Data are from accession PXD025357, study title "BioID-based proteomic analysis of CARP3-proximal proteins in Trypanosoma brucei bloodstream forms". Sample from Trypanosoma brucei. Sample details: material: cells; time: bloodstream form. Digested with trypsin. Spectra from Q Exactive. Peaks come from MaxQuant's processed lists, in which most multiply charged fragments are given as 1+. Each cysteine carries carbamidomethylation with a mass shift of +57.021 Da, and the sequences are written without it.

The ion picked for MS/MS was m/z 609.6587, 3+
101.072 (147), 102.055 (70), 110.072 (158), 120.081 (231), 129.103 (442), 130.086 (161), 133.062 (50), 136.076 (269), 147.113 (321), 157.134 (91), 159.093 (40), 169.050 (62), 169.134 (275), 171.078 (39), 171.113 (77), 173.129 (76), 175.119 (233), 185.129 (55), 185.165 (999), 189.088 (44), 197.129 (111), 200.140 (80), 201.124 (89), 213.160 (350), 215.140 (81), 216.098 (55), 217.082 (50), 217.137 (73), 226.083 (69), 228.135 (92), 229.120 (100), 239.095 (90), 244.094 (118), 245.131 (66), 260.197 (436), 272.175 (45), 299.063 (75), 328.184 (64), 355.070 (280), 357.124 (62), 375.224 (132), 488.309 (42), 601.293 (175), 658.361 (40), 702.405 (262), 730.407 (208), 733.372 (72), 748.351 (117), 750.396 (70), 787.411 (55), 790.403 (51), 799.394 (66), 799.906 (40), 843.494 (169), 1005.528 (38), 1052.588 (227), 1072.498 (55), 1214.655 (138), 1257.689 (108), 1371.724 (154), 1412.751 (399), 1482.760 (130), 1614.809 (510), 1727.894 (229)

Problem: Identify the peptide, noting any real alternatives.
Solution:
#1 VLDQNGDNKLNQLDLK - firm

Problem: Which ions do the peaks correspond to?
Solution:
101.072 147 imm Q
102.055 70 ?
110.072 158 ?
120.081 231 ?
129.103 442 y1-H2O
130.086 161 y1-NH3
133.062 50 ?
136.076 269 ?
147.113 321 y1
157.134 91 ?
159.093 40 ?
169.050 62 ?
169.134 275 ?
171.078 39 ?
171.113 77 ?
173.129 76 ?
175.119 233 ?
185.129 55 ?
185.165 999 a2
189.088 44 ?
197.129 111 ?
200.140 80 int. LN-CO
201.124 89 int. LD-CO
213.160 350 b2
215.140 81 ?
216.098 55 int. DQ-CO
217.082 50 ?
217.137 73 ?
226.083 69 ?
228.135 92 int. LN
229.120 100 int. LD
239.095 90 ?
244.094 118 int. DQ
245.131 66 ?
260.197 436 y2
272.175 45 ?
299.063 75 ?
328.184 64 b3
355.070 280 ?
357.124 62 ?
375.224 132 y3
488.309 42 y4
601.293 175 ?
658.361 40 ?
702.405 262 ?
730.407 208 y6
733.372 72 ?
748.351 117 ?
750.396 70 y13(2+)
787.411 55 ?
790.403 51 ?
799.394 66 y14-NH3(2+)
799.906 40 ?
843.494 169 y7
1005.528 38 ?
1052.588 227 ?
1072.498 55 ?
1214.655 138 ?
1257.689 108 y11
1371.724 154 y12
1412.751 399 ?
1482.760 130 y13-NH3
1614.809 510 y14
1727.894 229 y15

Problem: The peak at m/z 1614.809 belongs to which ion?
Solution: The signal at m/z 1614.809 corresponds to y14, namely the last 14 residues (DQNGDNKLNQLDLK), charge 1+.

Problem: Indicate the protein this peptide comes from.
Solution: FUN14 family (Tb06.4F7.90, Q586B6), residues 102 to 117.